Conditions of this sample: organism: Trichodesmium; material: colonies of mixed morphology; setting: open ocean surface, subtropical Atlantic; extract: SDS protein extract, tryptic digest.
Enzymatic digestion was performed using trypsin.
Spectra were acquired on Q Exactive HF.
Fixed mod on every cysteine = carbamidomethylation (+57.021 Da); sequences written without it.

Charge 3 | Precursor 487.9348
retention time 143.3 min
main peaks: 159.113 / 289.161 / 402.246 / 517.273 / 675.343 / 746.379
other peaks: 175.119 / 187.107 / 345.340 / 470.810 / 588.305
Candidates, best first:
  SVLTTTIASADLGGR (confident)
Intensity explained: 93% | Backbone bonds with an ion: 8 of 14 | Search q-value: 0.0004 | Order not shown by the fragments: S1-V2, L3-I7
Ions assigned: {"a2": 159.11, "y1": 175.12, "b2": 187.11, "y3": 289.16, "y4": 402.25, "y5": 517.27, "y6": 588.31, "y7": 675.34, "y8": 746.38}